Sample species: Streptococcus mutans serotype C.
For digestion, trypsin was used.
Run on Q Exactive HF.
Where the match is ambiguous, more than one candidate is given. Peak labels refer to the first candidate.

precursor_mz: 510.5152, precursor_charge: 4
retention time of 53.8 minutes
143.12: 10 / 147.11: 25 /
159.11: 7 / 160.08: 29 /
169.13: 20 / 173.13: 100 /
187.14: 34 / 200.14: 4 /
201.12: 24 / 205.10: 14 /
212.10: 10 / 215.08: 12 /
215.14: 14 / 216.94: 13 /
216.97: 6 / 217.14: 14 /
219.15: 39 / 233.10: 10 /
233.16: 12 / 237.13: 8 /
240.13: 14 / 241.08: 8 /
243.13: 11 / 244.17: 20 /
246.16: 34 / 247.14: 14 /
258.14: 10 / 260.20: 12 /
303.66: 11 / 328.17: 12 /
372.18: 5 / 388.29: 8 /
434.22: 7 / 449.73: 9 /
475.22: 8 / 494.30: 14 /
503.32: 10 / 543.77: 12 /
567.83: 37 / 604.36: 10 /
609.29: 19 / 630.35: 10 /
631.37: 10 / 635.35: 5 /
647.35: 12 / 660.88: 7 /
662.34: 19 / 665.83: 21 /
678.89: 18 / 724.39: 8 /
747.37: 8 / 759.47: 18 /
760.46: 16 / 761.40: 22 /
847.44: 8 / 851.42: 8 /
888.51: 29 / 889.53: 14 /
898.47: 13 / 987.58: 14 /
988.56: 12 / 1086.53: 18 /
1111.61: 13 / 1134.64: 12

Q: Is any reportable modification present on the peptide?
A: The answer is no.

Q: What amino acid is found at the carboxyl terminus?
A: K (lysine).

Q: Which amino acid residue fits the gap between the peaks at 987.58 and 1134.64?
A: The gap amounts to 147.06; the matching residue is phenylalanine (F) at residue mass 147.07.

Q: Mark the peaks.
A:
- 147.11: y1
- 260.20: y2
- 388.29: y3
- 503.32: y4
- 631.37: y5
- 759.47: y6
- 888.51: y7
- 987.58: y8
- 494.30: y8 2+
- 1134.64: y9
- 567.83: y9 2+
- 660.88: y11 2+
- 847.44: y14 2+
- 233.10: b2
- 475.22: b4
- 215.08: b2-H2O
- 328.17: b3-H2O
- 205.10: a2

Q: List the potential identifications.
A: MTIEEDSVFVEKQDKLK, confident, 99%

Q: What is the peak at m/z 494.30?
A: Ion: y8 2+. m/z: 494.30. Corresponds to the last 8 residues (VEKQDKLK), charge 2+.

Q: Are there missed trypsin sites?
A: Uncut after K12 and K15; total 2.

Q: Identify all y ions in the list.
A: y1, y2, y3, y4, y5, y6, y7, y8, y9, y11 and y14.